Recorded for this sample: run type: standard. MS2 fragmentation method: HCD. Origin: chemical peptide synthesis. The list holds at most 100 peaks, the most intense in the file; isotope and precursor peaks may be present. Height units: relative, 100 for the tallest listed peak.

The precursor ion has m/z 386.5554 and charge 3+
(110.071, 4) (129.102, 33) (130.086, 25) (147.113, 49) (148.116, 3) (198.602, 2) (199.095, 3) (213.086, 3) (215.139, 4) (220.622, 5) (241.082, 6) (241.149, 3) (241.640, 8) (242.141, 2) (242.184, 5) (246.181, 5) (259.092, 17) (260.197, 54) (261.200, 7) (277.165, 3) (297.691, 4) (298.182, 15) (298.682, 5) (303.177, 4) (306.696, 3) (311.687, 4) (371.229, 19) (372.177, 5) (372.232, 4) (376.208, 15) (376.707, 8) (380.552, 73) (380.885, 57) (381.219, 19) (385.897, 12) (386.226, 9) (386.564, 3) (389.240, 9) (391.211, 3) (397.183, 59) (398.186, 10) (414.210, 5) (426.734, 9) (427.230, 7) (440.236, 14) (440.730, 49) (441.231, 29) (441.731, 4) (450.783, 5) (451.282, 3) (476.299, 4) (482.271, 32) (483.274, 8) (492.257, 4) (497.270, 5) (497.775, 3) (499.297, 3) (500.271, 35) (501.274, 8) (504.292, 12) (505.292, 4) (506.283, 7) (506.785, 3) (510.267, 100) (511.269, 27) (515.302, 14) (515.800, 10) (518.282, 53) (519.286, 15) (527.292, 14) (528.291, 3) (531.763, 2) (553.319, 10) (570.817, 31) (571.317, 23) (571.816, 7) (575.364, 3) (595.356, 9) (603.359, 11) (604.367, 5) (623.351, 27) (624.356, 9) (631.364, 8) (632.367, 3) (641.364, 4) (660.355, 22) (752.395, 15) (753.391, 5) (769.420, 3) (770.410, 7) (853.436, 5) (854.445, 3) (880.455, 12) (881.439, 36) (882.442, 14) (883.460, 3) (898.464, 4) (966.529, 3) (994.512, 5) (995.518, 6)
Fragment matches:
- 147.113: y1
- 260.197: y2
- 389.240: y3
- 518.282: y4
- 631.364: y5
- 450.783: y7++
- 515.302: y8++
- 414.210: b3
- 527.292: b4
- 769.420: b6
- 898.464: b7
- 506.283: b8++
- 129.102: y1-H2O
- 130.086: y1-NH3
- 242.184: y2-H2O
- 371.229: y3-H2O
- 500.271: y4-H2O
- 241.082: b2-NH3
- 397.183: b3-NH3
- 198.602: b3-H2O++
- 199.095: b3-NH3++
- 510.267: b4-NH3
- 623.351: b5-NH3
- 311.687: b5-H2O++
- 752.395: b6-NH3
- 376.208: b6-H2O++
- 880.455: b7-H2O
- 881.439: b7-NH3
- 440.730: b7-H2O++
- 994.512: b8-NH3
- 497.270: b8-H2O++
- 499.297: a4
- 380.552: p-H2O+++
- 259.092: int(EE)
- 372.177: int(IEE)
- 148.116: y1 isotope
- 261.200: y2 isotope
- 372.232: y3-H2O isotope
- 376.707: b6-H2O++ isotope
- 380.885: p-H2O+++ isotope
- 381.219: p-H2O+++ 2nd isotope
- 398.186: b3-NH3 isotope
- 441.231: b7-H2O++ isotope
- 441.731: b7-H2O++ 2nd isotope
- 451.282: y7++ isotope
- 497.775: b8-H2O++ isotope
- 501.274: y4-H2O isotope
- 506.785: b8++ isotope
- 511.269: b4-NH3 isotope
- 515.800: y8++ isotope
- 519.286: y4 isotope
- 528.291: b4 isotope
- 624.356: b5-NH3 isotope
- 632.367: y5 isotope
- 882.442: b7-NH3 isotope
- 995.518: b8-NH3 isotope
Suggested sequence: QERLIEEIK
Confidence in the match: 0.99
PTMs: none
Mass error: -0.7 ppm
Share of listed intensity explained: 75%
Cleavages seen: 8 of 8
Observed mass: 1156.644 Da
Stretches of unproven order: none